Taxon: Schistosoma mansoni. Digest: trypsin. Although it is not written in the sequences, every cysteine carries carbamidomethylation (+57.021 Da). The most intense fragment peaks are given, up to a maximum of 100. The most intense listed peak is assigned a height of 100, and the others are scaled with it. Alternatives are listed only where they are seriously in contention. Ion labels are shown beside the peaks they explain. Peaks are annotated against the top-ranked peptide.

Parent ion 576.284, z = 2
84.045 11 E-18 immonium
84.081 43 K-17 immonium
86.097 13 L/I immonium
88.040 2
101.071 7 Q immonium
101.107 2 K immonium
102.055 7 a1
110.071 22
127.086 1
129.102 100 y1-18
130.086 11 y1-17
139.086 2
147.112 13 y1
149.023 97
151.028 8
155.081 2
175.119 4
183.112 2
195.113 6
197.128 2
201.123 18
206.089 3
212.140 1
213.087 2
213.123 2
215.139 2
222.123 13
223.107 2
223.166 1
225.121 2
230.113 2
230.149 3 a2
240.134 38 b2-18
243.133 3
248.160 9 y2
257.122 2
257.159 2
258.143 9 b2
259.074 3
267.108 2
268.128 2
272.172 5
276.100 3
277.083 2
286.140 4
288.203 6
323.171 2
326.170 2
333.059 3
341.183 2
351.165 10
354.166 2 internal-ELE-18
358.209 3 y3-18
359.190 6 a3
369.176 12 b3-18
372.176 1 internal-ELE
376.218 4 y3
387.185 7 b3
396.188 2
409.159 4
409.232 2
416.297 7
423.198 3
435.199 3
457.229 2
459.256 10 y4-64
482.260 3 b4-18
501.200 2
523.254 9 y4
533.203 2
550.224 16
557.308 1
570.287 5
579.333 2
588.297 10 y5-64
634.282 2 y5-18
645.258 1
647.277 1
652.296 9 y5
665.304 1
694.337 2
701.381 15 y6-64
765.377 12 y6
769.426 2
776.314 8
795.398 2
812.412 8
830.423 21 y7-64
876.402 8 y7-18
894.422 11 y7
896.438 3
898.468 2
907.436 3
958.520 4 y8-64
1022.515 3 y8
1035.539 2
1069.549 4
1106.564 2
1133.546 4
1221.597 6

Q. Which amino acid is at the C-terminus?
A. Residue: lysine (K).

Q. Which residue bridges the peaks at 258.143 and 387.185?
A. The gap comes to 129.042. The residue that fits is glutamate (E), residue mass 129.043.

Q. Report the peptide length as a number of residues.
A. The peptide has 9 residues.

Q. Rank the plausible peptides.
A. EKELEM(ox)QTK (prob. 99%)

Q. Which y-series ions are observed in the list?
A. y1, y2, y3, y4, y5, y6, y7 and y8.

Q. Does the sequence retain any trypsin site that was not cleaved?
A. The chain stayed uncut after K2, which makes 1.